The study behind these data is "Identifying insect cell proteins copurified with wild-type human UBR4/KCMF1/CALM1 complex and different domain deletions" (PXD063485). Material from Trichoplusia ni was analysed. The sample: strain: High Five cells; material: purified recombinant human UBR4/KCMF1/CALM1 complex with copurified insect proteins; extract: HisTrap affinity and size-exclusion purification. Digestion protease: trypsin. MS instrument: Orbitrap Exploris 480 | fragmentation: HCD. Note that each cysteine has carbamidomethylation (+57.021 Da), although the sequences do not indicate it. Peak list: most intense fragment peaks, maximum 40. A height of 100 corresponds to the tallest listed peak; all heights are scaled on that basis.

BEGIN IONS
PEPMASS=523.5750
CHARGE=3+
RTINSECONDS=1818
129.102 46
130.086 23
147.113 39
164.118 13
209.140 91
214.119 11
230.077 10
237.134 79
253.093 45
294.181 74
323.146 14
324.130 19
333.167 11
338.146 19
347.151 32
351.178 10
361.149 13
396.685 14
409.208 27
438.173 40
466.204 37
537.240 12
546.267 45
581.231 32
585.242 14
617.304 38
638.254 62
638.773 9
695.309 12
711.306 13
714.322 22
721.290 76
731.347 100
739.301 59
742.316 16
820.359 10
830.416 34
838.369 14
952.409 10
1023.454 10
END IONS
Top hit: HVNDDGTVNAHDFK - confident, 99%
PTMs: none; Molecular formula: C66H97N21O24; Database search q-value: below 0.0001; Precursor neutral mass: 1567.703 Da
Explained peaks:
  731.347 y6
  209.140 a2
  237.134 b2
  721.290 b7-18
  294.181 y2
  638.254 b6
  739.301 b7
  129.102 y1-18
  546.267 y4
  253.093 HD internal
  438.173 NAHD internal
  147.113 y1
  617.304 y5
  466.204 b4
  830.416 y7
  581.231 b5
  409.208 y3
  130.086 y1-17
  714.322 y6-17
  324.130 AHD internal
  323.146 NAH internal
  838.369 b8
  711.306 a7
  361.149 b7-18^2+
  333.167 b3-18
  214.119 VN internal
  820.359 b8-18
  1023.454 b10
  351.178 b3
  230.077 ND internal
  952.409 b9